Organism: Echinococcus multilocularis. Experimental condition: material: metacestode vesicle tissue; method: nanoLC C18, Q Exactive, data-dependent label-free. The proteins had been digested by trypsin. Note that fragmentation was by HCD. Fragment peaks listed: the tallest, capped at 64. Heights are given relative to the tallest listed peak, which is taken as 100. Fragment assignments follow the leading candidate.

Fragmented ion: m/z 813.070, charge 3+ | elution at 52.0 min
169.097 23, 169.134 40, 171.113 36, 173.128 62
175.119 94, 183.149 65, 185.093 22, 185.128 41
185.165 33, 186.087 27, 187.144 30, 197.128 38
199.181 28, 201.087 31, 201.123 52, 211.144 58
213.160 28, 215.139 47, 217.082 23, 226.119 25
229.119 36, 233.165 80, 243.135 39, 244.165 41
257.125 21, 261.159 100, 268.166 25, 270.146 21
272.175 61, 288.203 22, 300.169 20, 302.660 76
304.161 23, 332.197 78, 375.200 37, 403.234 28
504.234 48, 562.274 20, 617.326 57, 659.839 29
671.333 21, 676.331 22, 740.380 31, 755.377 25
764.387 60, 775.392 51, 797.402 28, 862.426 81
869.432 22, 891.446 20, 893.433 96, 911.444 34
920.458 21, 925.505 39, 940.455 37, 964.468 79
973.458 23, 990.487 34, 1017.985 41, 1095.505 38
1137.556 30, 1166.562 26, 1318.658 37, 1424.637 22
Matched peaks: y1 175.119; a2 233.165; b2 261.159; y2 304.161; b3 332.197; y3 375.200; b4 403.234; y4 504.234; y5 617.326; y6 764.387; y7 893.433; y8 964.468; y18 2+ 1017.985; y9 1095.505; y10 1166.562; y12 1424.637
Shortlist:
#1 LFAAPPTTTLEEAMAEFLEAER [confident, 99%]
Molecular formula: C109H169N25O36S
Calculated monoisotopic mass: 2436.1883 Da
Explained intensity: 35%
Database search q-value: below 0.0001
Species: Echinococcus multilocularis
Neutral mass: 2436.188 Da